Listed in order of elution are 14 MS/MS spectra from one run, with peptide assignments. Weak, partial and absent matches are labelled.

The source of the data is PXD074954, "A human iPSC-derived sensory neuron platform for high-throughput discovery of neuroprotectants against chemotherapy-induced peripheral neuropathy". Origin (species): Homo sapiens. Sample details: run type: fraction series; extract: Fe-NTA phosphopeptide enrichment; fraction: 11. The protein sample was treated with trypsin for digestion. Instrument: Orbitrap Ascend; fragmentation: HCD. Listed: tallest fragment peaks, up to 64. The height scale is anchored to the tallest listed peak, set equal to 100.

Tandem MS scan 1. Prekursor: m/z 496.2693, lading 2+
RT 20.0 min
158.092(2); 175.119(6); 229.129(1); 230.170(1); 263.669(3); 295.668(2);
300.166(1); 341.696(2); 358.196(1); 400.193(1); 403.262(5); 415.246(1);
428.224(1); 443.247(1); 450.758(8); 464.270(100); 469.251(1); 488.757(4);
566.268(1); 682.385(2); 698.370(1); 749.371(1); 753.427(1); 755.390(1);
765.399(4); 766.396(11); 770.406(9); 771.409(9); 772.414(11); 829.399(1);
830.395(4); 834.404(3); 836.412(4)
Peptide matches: {"[+304.2071]-T[-18.0106]GPM[+15.9949]GAR": "35%"}
Measured neutral mass: 990.524 Da
Interpreted peaks:
* 464.270 = precursor-CH4SO++
* 175.119 = y1
* 682.385 = b5-CH4SO
* 158.092 = y1-NH3
* 229.129 = y2-NH3

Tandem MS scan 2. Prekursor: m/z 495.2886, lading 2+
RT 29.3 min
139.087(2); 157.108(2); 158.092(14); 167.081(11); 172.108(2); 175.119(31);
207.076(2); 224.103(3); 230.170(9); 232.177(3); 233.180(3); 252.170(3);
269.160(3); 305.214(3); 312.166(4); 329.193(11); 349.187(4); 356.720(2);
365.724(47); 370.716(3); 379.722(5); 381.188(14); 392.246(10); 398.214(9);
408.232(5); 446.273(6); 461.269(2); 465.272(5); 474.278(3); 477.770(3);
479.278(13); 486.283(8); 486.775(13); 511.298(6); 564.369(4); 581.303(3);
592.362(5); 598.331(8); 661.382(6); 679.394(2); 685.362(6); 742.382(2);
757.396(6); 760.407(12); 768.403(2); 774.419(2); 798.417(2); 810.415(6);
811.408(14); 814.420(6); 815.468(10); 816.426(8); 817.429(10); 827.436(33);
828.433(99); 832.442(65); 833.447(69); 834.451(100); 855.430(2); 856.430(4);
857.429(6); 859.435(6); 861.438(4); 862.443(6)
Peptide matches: {"[+304.2071]-SSLS[-18.0106]PGR": "90%"}
Molecular formula: C36[13C]7H73N11[15N]2O13; Error: +0.0 ppm; Intensity explained: 22%; Measured neutral mass: 988.563 Da
Interpreted peaks:
* 175.119 = y1
* 381.188 = y4-NH3
* 158.092 = y1-NH3
* 486.775 = precursor-NH3++
* 479.278 = b2
* 329.193 = y3
* 392.246 = b1
* 398.214 = y4
* 486.283 = precursor-H2O++
* 598.331 = y6
* 661.382 = b4
* 511.298 = y5
* 592.362 = b3
* 312.166 = y3-NH3
* 564.369 = a3
* 581.303 = y6-NH3
* 305.214 = whole tag
* 224.103 = internal-S[-18.0106]PG
* 461.269 = b2-H2O
* 157.108 = y1-H2O

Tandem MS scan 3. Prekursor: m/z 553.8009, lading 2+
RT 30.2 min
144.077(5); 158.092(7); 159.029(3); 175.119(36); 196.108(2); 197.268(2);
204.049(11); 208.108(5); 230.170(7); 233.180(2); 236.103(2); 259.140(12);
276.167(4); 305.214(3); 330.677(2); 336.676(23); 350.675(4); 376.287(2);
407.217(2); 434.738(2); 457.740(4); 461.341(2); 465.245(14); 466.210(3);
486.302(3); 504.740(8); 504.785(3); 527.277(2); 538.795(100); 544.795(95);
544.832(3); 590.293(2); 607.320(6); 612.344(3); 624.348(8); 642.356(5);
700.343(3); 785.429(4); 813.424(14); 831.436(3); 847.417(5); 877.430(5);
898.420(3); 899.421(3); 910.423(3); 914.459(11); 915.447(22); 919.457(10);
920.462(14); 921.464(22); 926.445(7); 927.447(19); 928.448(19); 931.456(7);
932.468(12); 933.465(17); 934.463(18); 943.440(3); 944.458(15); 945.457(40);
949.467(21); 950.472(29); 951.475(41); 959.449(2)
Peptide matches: {"[+304.2071]-C[+57.0215]S[-18.0106]SPLTR": "45%", "[+304.2071]-C[+57.0215]SS[-18.0106]PLTR": "45%"}
These differ only in where the modification sits.
Taxon: Homo sapiens; Measured neutral mass: 1105.587 Da
Interpreted peaks under the best match:
* 544.795 = precursor-H2O++
* 175.119 = y1
* 465.245 = b1
* 813.424 = b5-H2O
* 259.140 = y2-NH3
* 914.459 = b6-H2O
* 624.348 = y6-H2O
* 158.092 = y1-NH3
* 642.356 = y6
* 276.167 = y2
* 305.214 = whole tag
* 831.436 = b5
* 486.302 = y4
* 700.343 = b4-H2O

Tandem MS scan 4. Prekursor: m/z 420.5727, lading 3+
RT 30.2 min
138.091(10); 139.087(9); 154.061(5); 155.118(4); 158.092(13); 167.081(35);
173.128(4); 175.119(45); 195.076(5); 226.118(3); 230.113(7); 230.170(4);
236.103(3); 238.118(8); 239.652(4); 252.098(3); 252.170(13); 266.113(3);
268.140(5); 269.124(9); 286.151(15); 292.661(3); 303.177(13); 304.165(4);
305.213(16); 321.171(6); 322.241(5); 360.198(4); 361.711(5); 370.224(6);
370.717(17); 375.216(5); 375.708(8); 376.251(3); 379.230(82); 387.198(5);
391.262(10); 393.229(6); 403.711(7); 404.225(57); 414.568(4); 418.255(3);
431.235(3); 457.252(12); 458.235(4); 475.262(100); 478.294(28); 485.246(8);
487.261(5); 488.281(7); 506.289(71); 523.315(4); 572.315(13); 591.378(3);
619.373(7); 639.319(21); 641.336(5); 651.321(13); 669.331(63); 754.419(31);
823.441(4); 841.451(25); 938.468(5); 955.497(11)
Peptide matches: {"[+304.2071]-NSLS[-18.0106]PATQR": "90%"}
Molecular formula: C47[13C]7H91N15[15N]2O17; Error: +0.7 ppm; Intensity explained: 60%; Taxon: Homo sapiens; Measured neutral mass: 1258.696 Da
Interpreted peaks:
* 475.262 = y4
* 506.289 = b2
* 404.225 = y3
* 175.119 = y1
* 167.081 = internal-S[-18.0106]P
* 754.419 = y7
* 478.294 = a2
* 841.451 = y8
* 305.213 = whole tag
* 286.151 = y2-NH3
* 303.177 = y2
* 158.092 = y1-NH3
* 572.315 = y5
* 457.252 = y4-H2O
* 391.262 = a1
* 139.087 = internal-S[-18.0106]P-CO
* 238.118 = internal-S[-18.0106]PA
* 619.373 = b3
* 230.113 = internal-TQ
* 488.281 = b2-H2O
* 321.171 = y6++
* 387.198 = y3-NH3
* 641.336 = y6
* 414.568 = precursor-H2O+++
* 458.235 = y4-NH3
* 823.441 = y8-H2O
* 591.378 = a3

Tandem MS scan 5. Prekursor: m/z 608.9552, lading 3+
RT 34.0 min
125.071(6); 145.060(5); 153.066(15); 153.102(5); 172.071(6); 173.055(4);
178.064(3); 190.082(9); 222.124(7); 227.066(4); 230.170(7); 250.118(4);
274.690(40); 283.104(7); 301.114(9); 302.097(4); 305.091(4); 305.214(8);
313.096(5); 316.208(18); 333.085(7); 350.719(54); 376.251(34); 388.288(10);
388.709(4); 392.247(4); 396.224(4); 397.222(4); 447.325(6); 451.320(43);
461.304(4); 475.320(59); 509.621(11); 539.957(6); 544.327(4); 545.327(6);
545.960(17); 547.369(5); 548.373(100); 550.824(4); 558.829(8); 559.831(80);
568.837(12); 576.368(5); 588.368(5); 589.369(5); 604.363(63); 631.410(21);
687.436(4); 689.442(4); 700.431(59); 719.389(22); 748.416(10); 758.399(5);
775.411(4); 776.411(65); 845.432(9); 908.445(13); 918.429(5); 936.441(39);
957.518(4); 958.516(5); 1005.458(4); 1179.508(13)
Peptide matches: {"[+304.2071]-AVEN[+0.9840]GC[+57.0215]C[+57.0215]T[+79.9663]PK[+304.2071]": "90%"}
Molecular formula: C60[13C]14H124N15[15N]4O27PS2; Error: -0.4 ppm; Intensity explained: 58%; Taxon: Homo sapiens; Measured neutral mass: 1823.844 Da
Interpreted peaks:
* 548.373 = y2
* 776.411 = b5
* 604.363 = b3
* 475.320 = b2
* 451.320 = y1
* 274.690 = y2++
* 936.441 = b6
* 376.251 = b1
* 719.389 = b4
* 631.410 = y3-H3PO4
* 316.208 = y3-H3PO4++
* 908.445 = a6
* 1179.508 = b8-H3PO4
* 748.416 = a5
* 305.214 = whole tag
* 333.085 = internal-N[+0.9840]GC[+57.0215]
* 447.325 = a2
* 758.399 = b5-H2O
* 145.060 = internal-N[+0.9840]G-CO
* 576.368 = a3
* 918.429 = b6-H2O
* 173.055 = internal-N[+0.9840]G
* 302.097 = internal-EN[+0.9840]G
* 396.224 = y4-H3PO4++

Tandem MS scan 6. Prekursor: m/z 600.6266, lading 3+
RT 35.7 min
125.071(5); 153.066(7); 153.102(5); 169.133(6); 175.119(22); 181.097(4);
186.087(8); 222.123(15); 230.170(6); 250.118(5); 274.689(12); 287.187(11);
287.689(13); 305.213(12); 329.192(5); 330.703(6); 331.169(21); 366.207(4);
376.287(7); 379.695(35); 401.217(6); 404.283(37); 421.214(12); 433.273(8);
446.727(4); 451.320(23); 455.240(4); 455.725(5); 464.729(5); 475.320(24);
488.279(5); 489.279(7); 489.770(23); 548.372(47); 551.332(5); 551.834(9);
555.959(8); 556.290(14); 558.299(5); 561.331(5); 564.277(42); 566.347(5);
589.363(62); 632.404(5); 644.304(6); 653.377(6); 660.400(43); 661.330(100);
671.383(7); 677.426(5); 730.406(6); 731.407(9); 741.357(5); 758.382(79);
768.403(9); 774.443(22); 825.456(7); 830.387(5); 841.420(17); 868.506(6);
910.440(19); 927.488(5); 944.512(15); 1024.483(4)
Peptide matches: {"[+304.2071]-VANANST[+79.9663]PPPYER": "95%"}
Molecular formula: C69[13C]7H120N19[15N]2O27P; Error: +0.2 ppm; Intensity explained: 61%; Taxon: Homo sapiens; Measured neutral mass: 1798.858 Da; Peptide ends: one end was not made by the enzyme
Interpreted peaks:
* 661.330 = y5
* 758.382 = y6
* 589.363 = b3
* 660.400 = b4
* 564.277 = y4
* 404.283 = b1
* 379.695 = y6++
* 475.320 = b2
* 774.443 = b5
* 175.119 = y1
* 331.169 = y5++
* 841.420 = y7-H3PO4
* 944.512 = b7-H3PO4
* 421.214 = y7-H3PO4++
* 305.213 = whole tag
* 186.087 = internal-AN
* 376.287 = a1
* 644.304 = y5-NH3
* 741.357 = y6-NH3
* 464.729 = y8-H3PO4++
* 632.404 = a4
* 1024.483 = b7-H2O

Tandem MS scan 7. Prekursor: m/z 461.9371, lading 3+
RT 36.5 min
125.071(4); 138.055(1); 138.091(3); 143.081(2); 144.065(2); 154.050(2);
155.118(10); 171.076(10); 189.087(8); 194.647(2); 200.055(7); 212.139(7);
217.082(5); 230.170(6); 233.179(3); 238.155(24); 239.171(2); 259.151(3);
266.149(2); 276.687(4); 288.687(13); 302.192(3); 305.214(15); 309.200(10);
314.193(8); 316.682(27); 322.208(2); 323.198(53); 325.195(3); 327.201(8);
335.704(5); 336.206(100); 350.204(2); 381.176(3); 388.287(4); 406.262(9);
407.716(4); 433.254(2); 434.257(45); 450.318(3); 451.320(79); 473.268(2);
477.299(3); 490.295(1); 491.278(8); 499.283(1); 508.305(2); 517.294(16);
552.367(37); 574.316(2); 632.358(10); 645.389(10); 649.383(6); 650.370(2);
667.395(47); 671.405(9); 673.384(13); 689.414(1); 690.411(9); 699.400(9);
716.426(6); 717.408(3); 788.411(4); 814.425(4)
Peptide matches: {"[+304.2071]-ET[-18.0106]SLDTK[+304.2071]": "90%"}
Molecular formula: C48[13C]14H104N10[15N]4O20; Error: -0.6 ppm; Intensity explained: 40%; Taxon: Homo sapiens; Measured neutral mass: 1382.789 Da
Interpreted peaks:
* 451.320 = y1
* 667.395 = y3
* 434.257 = b1
* 552.367 = y2
* 517.294 = b2
* 305.214 = whole tag
* 699.400 = b4-H2O
* 406.262 = a1
* 649.383 = y3-H2O
* 276.687 = y2++
* 814.425 = b5-H2O
* 325.195 = y3-H2O++
* 717.408 = b4
* 650.370 = y3-NH3
* 499.283 = b2-H2O
* 689.414 = a4

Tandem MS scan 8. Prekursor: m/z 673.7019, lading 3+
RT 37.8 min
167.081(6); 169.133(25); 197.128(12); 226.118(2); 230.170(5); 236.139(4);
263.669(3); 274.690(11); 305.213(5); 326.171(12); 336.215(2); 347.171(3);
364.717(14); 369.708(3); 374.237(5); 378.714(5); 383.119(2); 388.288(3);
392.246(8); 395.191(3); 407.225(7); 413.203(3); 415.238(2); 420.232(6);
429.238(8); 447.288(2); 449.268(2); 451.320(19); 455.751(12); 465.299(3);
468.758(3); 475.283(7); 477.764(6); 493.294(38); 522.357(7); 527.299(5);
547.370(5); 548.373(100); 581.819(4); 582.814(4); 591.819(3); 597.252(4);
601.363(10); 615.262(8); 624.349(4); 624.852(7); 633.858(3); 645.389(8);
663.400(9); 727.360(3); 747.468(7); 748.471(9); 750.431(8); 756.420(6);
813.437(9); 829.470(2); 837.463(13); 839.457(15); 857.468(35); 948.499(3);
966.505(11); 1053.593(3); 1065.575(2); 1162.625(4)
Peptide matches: {"[+304.2071]-STPS[-18.0106]PTPVESSDPK[+304.2071]": "80%"}
Measured neutral mass: 2018.084 Da
Interpreted peaks:
* 548.373 = y2
* 493.294 = b2
* 857.468 = b6
* 169.133 = internal-PV-CO
* 451.320 = y1
* 839.457 = b6-H2O
* 837.463 = y5
* 197.128 = internal-PV
* 326.171 = internal-PVE
* 274.690 = y2++
* 966.505 = y6
* 663.400 = y3
* 645.389 = y3-H2O
* 615.262 = internal-PVESSD
* 392.246 = b1
* 750.431 = y4
* 475.283 = b2-H2O
* 167.081 = internal-PS[-18.0106]
* 756.420 = b5
* 305.213 = whole tag
* 1162.625 = y8
* 581.819 = y8++
* 465.299 = a2
* 1053.593 = b8
* 948.499 = y6-H2O
* 413.203 = internal-PVES
* 1065.575 = y7
* 829.470 = a6

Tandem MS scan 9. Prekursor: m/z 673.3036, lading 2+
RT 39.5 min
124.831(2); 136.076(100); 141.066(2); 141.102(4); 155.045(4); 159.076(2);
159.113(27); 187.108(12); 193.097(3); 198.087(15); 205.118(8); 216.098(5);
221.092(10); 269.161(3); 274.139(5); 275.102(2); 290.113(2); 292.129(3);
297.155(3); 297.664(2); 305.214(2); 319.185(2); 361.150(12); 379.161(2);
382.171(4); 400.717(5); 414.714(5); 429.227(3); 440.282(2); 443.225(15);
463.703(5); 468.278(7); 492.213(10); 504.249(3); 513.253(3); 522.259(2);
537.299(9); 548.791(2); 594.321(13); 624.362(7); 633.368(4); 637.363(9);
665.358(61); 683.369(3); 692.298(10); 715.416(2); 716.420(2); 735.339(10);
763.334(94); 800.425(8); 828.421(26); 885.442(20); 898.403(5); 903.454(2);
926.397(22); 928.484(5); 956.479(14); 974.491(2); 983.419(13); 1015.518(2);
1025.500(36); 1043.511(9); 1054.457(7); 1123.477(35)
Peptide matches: {"[+304.2071]-YS[+79.9663]GAYGASVS": "99%"}
Molecular formula: C50[13C]7H86N11[15N]2O22P; Error: +0.2 ppm; Intensity explained: 72%; Taxon: Homo sapiens; Measured neutral mass: 1344.593 Da; Peptide ends: one end was not made by the enzyme
Interpreted peaks:
* 136.076 = imm(Y)
* 763.334 = b4
* 665.358 = b4-H3PO4
* 1123.477 = b8-H2O
* 828.421 = b5-H3PO4
* 926.397 = b5
* 885.442 = b6-H3PO4
* 198.087 = internal-GAS-H2O
* 956.479 = b7-H3PO4
* 983.419 = b6
* 594.321 = b3-H3PO4
* 187.108 = y2-H2O
* 221.092 = internal-YG
* 735.339 = a4
* 692.298 = b3
* 537.299 = b2-H3PO4
* 1043.511 = b8-H3PO4
* 205.118 = y2
* 468.278 = b1
* 1054.457 = b7
* 274.139 = y3-H2O
* 898.403 = a5
* 216.098 = internal-GAS
* 292.129 = internal-GAY
* 193.097 = internal-YG-CO
* 141.066 = internal-AS-H2O
* 379.161 = internal-YGAS
* 440.282 = a1
* 159.076 = internal-AS
* 305.214 = whole tag

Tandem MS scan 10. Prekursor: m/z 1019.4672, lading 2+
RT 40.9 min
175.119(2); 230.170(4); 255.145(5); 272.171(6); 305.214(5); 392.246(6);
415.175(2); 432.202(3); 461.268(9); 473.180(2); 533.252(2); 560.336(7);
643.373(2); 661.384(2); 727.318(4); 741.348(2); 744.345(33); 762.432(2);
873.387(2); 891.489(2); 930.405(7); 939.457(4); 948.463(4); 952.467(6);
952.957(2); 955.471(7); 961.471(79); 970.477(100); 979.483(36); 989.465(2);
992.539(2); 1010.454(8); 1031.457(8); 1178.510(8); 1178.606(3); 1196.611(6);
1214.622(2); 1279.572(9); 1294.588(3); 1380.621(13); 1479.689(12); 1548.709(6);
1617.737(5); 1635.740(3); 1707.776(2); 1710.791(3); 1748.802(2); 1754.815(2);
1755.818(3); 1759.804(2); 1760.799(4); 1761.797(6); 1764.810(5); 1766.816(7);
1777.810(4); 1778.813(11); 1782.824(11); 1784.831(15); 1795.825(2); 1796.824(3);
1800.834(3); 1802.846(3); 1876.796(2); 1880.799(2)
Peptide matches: {"[+304.2071]-SS[+79.9663]VTTFTGEPNTC[+57.0215]PR": "99%"}
Molecular formula: C76[13C]7H134N21[15N]2O32PS; Error: -0.0 ppm; Intensity explained: 51%; Taxon: Homo sapiens; Measured neutral mass: 2036.920 Da; Peptide ends: one end was not made by the enzyme
Interpreted peaks:
* 970.477 = precursor-H3PO4++
* 744.345 = y6
* 1380.621 = y12
* 1479.689 = y13
* 461.268 = b2-H3PO4
* 1279.572 = y11
* 1031.457 = y9
* 1010.454 = precursor-H2O++
* 560.336 = b3-H3PO4
* 930.405 = y8
* 392.246 = b1
* 1548.709 = y14-H3PO4
* 272.171 = y2
* 1196.611 = b9-H3PO4
* 305.214 = whole tag
* 255.145 = y2-NH3
* 727.318 = y6-NH3
* 432.202 = y3
* 1294.588 = b9
* 175.119 = y1
* 661.384 = b4-H3PO4
* 873.387 = y7
* 473.180 = internal-PNTC[+57.0215]
* 415.175 = y3-NH3
* 741.348 = b4-H2O
* 762.432 = b5-H3PO4
* 533.252 = y4
* 989.465 = b6-H2O

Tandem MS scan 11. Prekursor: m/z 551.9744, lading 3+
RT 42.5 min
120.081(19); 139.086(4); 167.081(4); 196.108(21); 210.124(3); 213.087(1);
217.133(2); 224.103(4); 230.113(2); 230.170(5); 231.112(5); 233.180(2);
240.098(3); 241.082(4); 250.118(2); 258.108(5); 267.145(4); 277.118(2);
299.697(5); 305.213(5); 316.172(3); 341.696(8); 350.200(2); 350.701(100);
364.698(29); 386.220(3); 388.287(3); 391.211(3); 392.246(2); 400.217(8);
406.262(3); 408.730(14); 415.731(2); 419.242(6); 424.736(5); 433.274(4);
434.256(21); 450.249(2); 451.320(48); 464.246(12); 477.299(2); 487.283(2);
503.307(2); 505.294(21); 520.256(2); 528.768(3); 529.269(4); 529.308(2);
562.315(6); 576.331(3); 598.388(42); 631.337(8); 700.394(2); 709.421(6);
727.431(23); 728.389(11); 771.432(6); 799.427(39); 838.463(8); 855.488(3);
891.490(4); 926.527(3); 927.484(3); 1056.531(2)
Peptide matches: {"[+304.2071]-EAGS[-18.0106]PAQEFK[+304.2071]": "90%"}
Molecular formula: C62[13C]14H118N14[15N]4O22; Error: -0.3 ppm; Intensity explained: 54%; Taxon: Homo sapiens; Measured neutral mass: 1652.901 Da
Interpreted peaks:
* 451.320 = y1
* 598.388 = y2
* 799.427 = b6
* 727.431 = y3
* 434.256 = b1
* 505.294 = b2
* 120.081 = imm(F)
* 728.389 = b5
* 838.463 = y4-NH3
* 631.337 = b4
* 709.421 = y3-H2O
* 562.315 = b3
* 771.432 = a6
* 419.242 = y4-H2O++
* 258.108 = internal-QE
* 299.697 = y2++
* 305.213 = whole tag
* 167.081 = internal-S[-18.0106]P
* 139.086 = internal-S[-18.0106]P-CO
* 224.103 = internal-GS[-18.0106]P
* 240.098 = internal-QE-H2O
* 926.527 = y5
* 855.488 = y4
* 927.484 = b7
* 406.262 = a1
* 1056.531 = b8
* 230.113 = internal-QE-CO
* 700.394 = a5
* 477.299 = a2
* 277.118 = internal-EF
* 487.283 = b2-H2O

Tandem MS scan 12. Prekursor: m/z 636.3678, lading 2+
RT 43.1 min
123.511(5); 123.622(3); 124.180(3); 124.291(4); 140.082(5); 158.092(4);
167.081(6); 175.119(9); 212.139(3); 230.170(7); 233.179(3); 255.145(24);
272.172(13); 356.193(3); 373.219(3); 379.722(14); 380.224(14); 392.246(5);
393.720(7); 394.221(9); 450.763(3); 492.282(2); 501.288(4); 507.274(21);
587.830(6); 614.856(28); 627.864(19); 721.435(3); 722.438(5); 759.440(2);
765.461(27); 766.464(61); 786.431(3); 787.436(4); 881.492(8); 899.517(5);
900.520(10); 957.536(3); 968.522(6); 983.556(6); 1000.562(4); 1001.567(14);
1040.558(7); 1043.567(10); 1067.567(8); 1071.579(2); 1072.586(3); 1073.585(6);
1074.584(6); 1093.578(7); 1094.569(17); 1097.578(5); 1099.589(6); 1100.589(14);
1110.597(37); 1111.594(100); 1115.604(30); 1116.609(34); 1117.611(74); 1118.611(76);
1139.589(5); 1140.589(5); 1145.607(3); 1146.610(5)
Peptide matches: {"[+304.2071]-SDIS[-18.0106]PLTPR": "85%"}
Molecular formula: C50[13C]7H95N13[15N]2O17; Error: +0.4 ppm; Intensity explained: 14%; Taxon: Homo sapiens; Measured neutral mass: 1270.721 Da
Interpreted peaks:
* 765.461 = y7
* 255.145 = y2-NH3
* 507.274 = b2
* 272.172 = y2
* 175.119 = y1
* 392.246 = b1
* 899.517 = b6
* 1000.562 = b7
* 158.092 = y1-NH3
* 373.219 = y3
* 786.431 = b5
* 356.193 = y3-NH3

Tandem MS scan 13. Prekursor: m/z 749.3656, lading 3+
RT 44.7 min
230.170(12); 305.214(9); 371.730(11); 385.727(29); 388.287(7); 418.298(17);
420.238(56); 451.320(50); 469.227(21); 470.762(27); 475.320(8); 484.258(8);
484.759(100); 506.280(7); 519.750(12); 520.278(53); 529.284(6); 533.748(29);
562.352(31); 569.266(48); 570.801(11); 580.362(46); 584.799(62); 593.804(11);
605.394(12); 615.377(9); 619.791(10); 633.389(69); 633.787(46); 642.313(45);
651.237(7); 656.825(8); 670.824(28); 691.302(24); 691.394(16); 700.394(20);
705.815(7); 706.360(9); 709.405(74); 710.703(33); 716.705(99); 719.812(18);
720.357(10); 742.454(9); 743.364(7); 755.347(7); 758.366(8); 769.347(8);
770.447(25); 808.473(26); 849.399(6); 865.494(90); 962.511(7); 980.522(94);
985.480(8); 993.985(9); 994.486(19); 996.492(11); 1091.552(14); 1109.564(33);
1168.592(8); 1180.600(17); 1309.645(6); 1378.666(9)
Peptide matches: {"[+304.2071]-LGSAHS[+79.9663]EAEN[+0.9840]GVEEK[+304.2071]": "90%"}
Molecular formula: C79[13C]14H151N20[15N]4O37P; Error: -0.5 ppm; Intensity explained: 84%; Taxon: Homo sapiens; Measured neutral mass: 2245.075 Da
Interpreted peaks:
* 484.759 = b7-H3PO4++
* 716.705 = precursor-H3PO4+++
* 980.522 = y6
* 865.494 = y5
* 709.405 = y3
* 633.389 = b4
* 584.799 = b9-H3PO4++
* 420.238 = b6-H3PO4++
* 520.278 = b8-H3PO4++
* 451.320 = y1
* 569.266 = b8++
* 580.362 = y2
* 633.787 = b9++
* 642.313 = b10-H3PO4++
* 1109.564 = y7
* 562.352 = b3
* 385.727 = b5++
* 533.748 = b7++
* 670.824 = b11-H3PO4++
* 808.473 = y4
* 770.447 = b5
* 691.302 = b10++
* 469.227 = b6++
* 719.812 = b11++
* 1180.600 = y8
* 418.298 = b1
* 691.394 = y3-H2O
* 1091.552 = y7-H2O
* 605.394 = a4
* 720.357 = b12-H3PO4++
* 305.214 = whole tag
* 615.377 = b4-H2O
* 1378.666 = y10-H3PO4
* 742.454 = a5
* 1168.592 = b9-H3PO4
* 758.366 = y11-H3PO4++
* 769.347 = b12++
* 475.320 = b2
* 743.364 = precursor-H2O+++
* 962.511 = y6-H2O
* 849.399 = b14-H3PO4++
* 1309.645 = y9

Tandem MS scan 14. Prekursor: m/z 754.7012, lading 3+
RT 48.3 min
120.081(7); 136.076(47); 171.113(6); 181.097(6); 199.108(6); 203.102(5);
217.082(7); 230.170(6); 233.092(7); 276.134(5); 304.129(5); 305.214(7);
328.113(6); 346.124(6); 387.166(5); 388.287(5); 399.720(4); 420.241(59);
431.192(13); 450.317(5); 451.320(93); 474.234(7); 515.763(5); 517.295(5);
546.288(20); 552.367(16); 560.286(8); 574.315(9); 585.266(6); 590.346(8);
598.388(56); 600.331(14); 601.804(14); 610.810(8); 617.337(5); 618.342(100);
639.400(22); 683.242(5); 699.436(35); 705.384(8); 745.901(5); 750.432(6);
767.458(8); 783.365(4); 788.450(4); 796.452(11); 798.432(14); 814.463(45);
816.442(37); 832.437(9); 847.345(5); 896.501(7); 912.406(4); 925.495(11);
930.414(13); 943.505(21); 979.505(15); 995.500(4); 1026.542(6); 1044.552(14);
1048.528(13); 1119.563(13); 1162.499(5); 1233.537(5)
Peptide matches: {"[+304.2071]-DPTPTYS[+79.9663]ATEDTFK[+304.2071] with an M+1 precursor": "98%"}
Molecular formula: C85[13C]14H152N17[15N]4O36P; Intensity explained: 72%; Taxon: Homo sapiens; Measured neutral mass: 2261.082 Da (M+1 peak)
Interpreted peaks:
* 618.342 = b3
* 451.320 = y1
* 420.241 = b1
* 598.388 = y2
* 136.076 = imm(Y)
* 814.463 = y4
* 816.442 = b5
* 699.436 = y3
* 943.505 = y5
* 979.505 = b6
* 600.331 = b3-H2O
* 1044.552 = y6
* 798.432 = b5-H2O
* 1119.563 = b8-H3PO4
* 1048.528 = b7-H3PO4
* 796.452 = y4-H2O
* 925.495 = y5-H2O
* 590.346 = a3
* 305.214 = whole tag
* 120.081 = imm(F)
* 217.082 = internal-DT
* 171.113 = internal-PT-CO
* 328.113 = internal-TED-H2O
* 346.124 = internal-TED
* 199.108 = internal-PT
* 1026.542 = y6-H2O
* 181.097 = internal-PT-H2O
* 517.295 = b2
* 788.450 = a5